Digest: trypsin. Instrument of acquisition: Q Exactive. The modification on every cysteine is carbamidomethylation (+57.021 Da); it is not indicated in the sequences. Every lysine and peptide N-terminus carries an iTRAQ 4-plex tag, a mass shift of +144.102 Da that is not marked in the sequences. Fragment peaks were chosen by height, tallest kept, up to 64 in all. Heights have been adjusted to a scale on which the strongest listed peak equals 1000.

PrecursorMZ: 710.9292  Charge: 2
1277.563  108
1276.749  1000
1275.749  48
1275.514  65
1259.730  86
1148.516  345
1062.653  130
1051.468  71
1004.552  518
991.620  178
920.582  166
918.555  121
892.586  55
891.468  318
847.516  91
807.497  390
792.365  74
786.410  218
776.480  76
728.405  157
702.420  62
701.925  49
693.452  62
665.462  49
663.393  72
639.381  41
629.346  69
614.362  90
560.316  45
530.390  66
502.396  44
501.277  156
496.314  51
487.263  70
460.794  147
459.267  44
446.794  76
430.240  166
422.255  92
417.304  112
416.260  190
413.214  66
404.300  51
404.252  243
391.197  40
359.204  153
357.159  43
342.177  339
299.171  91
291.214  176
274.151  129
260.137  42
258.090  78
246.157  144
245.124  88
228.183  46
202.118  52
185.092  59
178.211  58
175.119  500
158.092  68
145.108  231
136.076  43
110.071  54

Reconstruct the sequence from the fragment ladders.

The 2+ precursor at m/z 710.9292 corresponds to a neutral mass of 1419.844 Da.

We read the y series from the C-terminus, starting from water plus a proton (19.018):
y1 175.119: +156.101 = R
y3 359.204: +184.085 = perhaps P + S (order unknown)
y4 430.240: +71.036 = A
y5 501.277: +71.037 = A
y6 614.362: +113.085 = L/I
y7 728.405: +114.043 = N
y8 891.468: +163.063 = Y
y9 1004.552: +113.084 = L/I
MH+ exceeds the last y ion by 416.30, corresponding to K(+144.10) with the terminal +144.10

Beginning at a proton (1.007), read the b ions from the N-terminus:
b1 417.304: +416.297 = K(+144.10) with the terminal +144.10
b2 530.390: +113.086 = L/I
b3 693.452: +163.062 = Y
b4 807.497: +114.045 = N
b5 920.582: +113.085 = L/I
b6 991.620: +71.038 = A
b7 1062.653: +71.033 = A
Remaining mass between the last b ion and MH+ - H2O: 340.19 = a stretch of undetermined residues

From these steps alone: KLYNLAA[184.085]R. L stands for leucine or isoleucine, which have the same mass.

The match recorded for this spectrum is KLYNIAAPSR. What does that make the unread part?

PS accounts for the 184.085 gap (calc. 184.085).
Calculated mass 1419.844 Da; observed 1419.844 Da.

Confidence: firm
Matched peaks: [(1004.55, "y9"), (175.12, "y1"), (807.50, "b4"), (342.18, "y3-NH3"), (891.47, "y8"), (145.11, "tag ion"), (991.62, "b6"), (430.24, "y4"), (920.58, "b5"), (728.41, "y7"), (501.28, "y5"), (359.20, "y3"), (460.79, "b5^2"), (1062.65, "b7"), (417.30, "b1"), (299.17, "y6-NH3^2"), (614.36, "y6"), (245.12, "y2-NH3"), (158.09, "y1-NH3"), (413.21, "y4-NH3"), (530.39, "b2"), (702.42, "p-NH3^2"), (693.45, "b3"), (185.09, "PS internal"), (892.59, "a5"), (496.31, "b6^2"), (665.46, "a3"), (701.93, "p-H2O^2"), (502.40, "a2"), (136.08, "immonium Y"), (391.20, "LYN internal")]